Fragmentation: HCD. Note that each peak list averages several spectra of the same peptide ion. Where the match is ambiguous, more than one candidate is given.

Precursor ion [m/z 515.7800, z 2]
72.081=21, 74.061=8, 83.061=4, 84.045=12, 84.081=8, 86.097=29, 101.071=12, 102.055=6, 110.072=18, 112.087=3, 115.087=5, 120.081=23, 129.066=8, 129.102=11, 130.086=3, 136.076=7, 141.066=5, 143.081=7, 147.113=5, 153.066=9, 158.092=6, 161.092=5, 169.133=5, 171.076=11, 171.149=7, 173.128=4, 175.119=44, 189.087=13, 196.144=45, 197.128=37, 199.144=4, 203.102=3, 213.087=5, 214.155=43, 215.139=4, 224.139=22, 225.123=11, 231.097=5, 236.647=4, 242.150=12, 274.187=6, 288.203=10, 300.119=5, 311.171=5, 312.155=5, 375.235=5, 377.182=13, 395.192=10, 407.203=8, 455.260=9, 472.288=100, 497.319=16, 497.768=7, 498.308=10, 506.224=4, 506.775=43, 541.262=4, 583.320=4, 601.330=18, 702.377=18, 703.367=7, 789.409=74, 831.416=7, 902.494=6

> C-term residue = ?
Arginine (R).

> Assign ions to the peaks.
175.119 → y1 +R
288.203 → y2 +L
375.235 → y3 +S
472.288 → y4 +P
236.647 → y4^2
601.330 → y5 +E
702.377 → y6 +T
789.409 → y7 +S
902.494 → y8 +L
242.150 → b2 +QL
158.092 → y1-NH3
455.260 → y4-NH3
583.320 → y5-H2O
224.139 → b2-H2O
225.123 → b2-NH3
311.171 → b3-H2O
312.155 → b3-NH3
541.262 → b5-H2O
101.071 → a1
214.155 → a2
506.775 → parent-H2O^2
161.092 → internal-ST-CO
171.076 → internal-ST-H2O
189.087 → internal-ST
203.102 → internal-TE-CO
213.087 → internal-TE-H2O
231.097 → internal-TE
74.061 → Imm-T
84.045 → Imm-E-H2O
86.097 → Imm-L/I
102.055 → Imm-E
112.087 → Imm-R-NH3

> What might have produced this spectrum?
QLSTEPSLR (secure, 99%)